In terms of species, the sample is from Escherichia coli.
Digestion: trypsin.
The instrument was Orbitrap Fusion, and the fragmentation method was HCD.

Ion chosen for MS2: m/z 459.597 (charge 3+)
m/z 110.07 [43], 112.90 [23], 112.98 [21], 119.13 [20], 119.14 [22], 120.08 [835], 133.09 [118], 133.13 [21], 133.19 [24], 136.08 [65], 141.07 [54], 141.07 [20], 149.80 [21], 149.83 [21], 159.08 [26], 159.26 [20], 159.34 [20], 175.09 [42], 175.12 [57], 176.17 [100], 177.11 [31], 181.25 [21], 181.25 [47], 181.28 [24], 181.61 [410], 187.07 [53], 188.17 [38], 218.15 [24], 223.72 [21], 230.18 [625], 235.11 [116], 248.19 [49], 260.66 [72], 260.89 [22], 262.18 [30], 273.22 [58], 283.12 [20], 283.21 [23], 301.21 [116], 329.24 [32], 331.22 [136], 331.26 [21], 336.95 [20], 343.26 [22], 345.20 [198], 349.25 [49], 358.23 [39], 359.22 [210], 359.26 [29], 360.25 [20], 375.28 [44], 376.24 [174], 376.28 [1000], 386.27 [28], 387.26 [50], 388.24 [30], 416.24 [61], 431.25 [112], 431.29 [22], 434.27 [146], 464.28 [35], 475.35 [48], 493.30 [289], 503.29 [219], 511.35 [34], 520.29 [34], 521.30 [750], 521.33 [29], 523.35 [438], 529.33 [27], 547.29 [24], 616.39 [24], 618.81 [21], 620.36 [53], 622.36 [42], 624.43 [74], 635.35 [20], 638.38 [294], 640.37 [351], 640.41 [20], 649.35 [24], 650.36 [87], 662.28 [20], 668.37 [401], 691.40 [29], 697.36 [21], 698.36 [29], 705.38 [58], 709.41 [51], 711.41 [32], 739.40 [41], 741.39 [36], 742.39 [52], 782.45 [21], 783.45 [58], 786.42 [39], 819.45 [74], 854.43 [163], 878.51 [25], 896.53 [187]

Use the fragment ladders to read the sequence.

From precursor m/z 459.597 and charge 3+, the neutral mass comes to 1375.769 Da.

Reading from the C-terminal end, the y series starts at water plus a proton (19.018):
y1 376.28: +357.26 = K(+229.16)
y2 523.35: +147.07 = F
y3 638.38: +115.03 = D
y4 709.41: +71.03 = A
Between the last y ion and the whole peptide (MH+): 667.37 = a stretch of undetermined residues

Starting from a proton (1.007), the b series reads from the N-terminus:
b2 434.27: +433.26 = tentatively F + G, after taking off the terminal +229.16, order unknown
b3 521.30: +87.03 = S
b4 668.37: +147.07 = F
b5 739.40: +71.03 = A
b6 854.43: +115.03 = D
From the last b ion up to MH+ less water: 504.34 = tentatively F + K(+229.16), order unknown

What the steps support is <gap 433.26>SFADFK[TMT6plex]; they leave the rest open.

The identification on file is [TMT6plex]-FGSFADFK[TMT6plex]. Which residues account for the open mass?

[TMT6plex]-FG accounts for the 433.26 gap (calc. 433.253).
Peptide mass: 1375.754 Da (calculated).

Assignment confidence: 99%
Fragment ions: 120.08 [imm. F]; 159.08 [internal AD-CO]; 187.07 [internal AD]; 262.18 [y2++]; 349.25 [a1]; 359.26 [y1-NH3]; 376.28 [y1]; 434.27 [b2]; 493.30 [a3]; 503.29 [b3-H2O]; 521.30 [b3]; 523.35 [y2]; 620.36 [y3-H2O]; 638.38 [y3]; 640.37 [a4]; 650.36 [b4-H2O]; 668.37 [b4]; 691.40 [y4-H2O]; 709.41 [y4]; 711.41 [a5]; 739.40 [b5]; 854.43 [b6]